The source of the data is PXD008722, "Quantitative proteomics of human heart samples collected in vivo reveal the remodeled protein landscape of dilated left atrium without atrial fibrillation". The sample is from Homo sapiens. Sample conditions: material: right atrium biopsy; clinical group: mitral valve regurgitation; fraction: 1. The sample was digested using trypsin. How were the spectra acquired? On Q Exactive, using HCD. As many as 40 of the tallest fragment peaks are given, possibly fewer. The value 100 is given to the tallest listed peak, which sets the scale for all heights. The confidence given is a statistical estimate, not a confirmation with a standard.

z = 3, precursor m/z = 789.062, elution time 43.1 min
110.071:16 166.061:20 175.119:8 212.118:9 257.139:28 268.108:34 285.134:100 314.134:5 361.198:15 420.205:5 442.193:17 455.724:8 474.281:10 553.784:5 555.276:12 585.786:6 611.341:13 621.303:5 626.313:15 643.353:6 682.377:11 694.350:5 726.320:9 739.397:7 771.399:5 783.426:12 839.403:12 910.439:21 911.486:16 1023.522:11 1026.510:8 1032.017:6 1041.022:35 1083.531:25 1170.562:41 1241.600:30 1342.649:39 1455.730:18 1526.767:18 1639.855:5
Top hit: FHPSEQLALTASGDQTAHIWR
Confidence: 99%
Molecular formula: C105H157N31O32; From protein: WD repeat-containing protein 37 (WDR37, Q9Y2I8); Position in protein: 207-227; Organism: Homo sapiens; Order not fixed by the main ion series: F1-H2, P3-Q6
Ion assignments: [(175.119, "y1"), (361.198, "y2"), (474.281, "y3"), (611.341, "y4"), (682.377, "y5"), (783.426, "y6"), (911.486, "y7"), (1026.510, "y8"), (1083.531, "y9"), (1170.562, "y10"), (585.786, "y10^2"), (1241.600, "y11"), (621.303, "y11^2"), (1342.649, "y12"), (1455.730, "y13"), (1526.767, "y14"), (1639.855, "y15"), (1041.022, "y19^2"), (694.350, "y19^3"), (285.134, "b2"), (726.320, "b6"), (839.403, "b7"), (420.205, "b7^2"), (910.439, "b8"), (455.724, "b8^2"), (1023.522, "b9"), (1032.017, "y19-H2O^2"), (553.784, "b10-H2O^2"), (257.139, "a2"), (314.134, "int PSE"), (442.193, "int PSEQ"), (555.276, "int PSEQL"), (626.313, "int PSEQLA"), (110.071, "immonium H")]